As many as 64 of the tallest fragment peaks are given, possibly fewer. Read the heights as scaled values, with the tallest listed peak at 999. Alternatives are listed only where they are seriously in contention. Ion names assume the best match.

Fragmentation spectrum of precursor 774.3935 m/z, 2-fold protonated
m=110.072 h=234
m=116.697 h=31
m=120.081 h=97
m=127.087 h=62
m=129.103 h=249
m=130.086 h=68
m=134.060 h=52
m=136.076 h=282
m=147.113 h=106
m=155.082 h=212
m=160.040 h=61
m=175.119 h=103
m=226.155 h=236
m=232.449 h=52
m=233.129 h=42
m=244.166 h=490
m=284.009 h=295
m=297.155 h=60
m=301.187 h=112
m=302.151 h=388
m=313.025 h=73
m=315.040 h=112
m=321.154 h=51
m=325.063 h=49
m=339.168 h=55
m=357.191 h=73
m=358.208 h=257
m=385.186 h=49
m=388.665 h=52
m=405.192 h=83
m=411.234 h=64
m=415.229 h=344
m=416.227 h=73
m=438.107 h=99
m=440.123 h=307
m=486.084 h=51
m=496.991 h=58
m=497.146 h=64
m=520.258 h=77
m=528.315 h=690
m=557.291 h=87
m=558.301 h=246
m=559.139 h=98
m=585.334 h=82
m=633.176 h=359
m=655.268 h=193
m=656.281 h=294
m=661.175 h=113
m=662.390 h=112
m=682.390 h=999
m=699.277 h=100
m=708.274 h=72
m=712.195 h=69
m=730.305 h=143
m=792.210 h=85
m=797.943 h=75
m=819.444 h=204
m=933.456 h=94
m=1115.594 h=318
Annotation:
| m/z | ion |
|---|---|
| 147.113 | y1 +K |
| 244.166 | y2 +P |
| 301.187 | y3 +G |
| 358.208 | y4 +G |
| 415.229 | y5 +G |
| 528.315 | y6 +L |
| 585.334 | y7 +G |
| 682.390 | y8 +P |
| 819.444 | y9 +H |
| 1115.594 | y12 +PQA |
| 558.301 | y12²⁺ |
| 155.082 | b2 +PG |
| 302.151 | b3 +F |
| 129.103 | y1-H2O |
| 130.086 | y1-NH3 |
| 226.155 | y2-H2O |
| 127.087 | a2 |
| 297.155 | int(PQA) |
| 110.072 | H immonium |
| 120.081 | F immonium |
Interpretation: PGFMPQAHPGLGGGPK, probability 99%
Modified residues: none; Molecular formula: C70H106N20O18S; Calculated mass: 1546.7715 Da; Matched intensity: 56%; Cleavages seen: 12 of 15; Residues whose order the peaks leave open: P1-G2, P5-A7

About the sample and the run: Species sampled: Homo sapiens. Note that fragmentation was by HCD.